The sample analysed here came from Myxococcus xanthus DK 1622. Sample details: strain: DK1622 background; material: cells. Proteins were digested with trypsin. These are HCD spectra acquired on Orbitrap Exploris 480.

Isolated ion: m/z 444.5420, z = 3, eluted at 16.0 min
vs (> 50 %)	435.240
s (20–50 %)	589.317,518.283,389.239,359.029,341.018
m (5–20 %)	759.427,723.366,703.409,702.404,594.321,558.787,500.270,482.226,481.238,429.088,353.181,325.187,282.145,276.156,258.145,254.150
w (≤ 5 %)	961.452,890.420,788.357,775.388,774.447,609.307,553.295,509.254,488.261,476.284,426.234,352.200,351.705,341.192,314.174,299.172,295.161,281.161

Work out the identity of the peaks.
y5 2+ 295.161; y3 341.192; y8 2+ 481.238; y4 488.261; y5 589.317; y6 775.388; y7 890.420; y8 961.452

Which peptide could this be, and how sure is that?
GQNAADWTFHGK, firm

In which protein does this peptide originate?
DUF1521 domain-containing protein (MXAN_2458, Q1D9J5), residues 230 to 241.

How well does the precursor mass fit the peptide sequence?
Against the calculated m/z of 444.5424, the error is -1.0 ppm.

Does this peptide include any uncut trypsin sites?
No missed sites.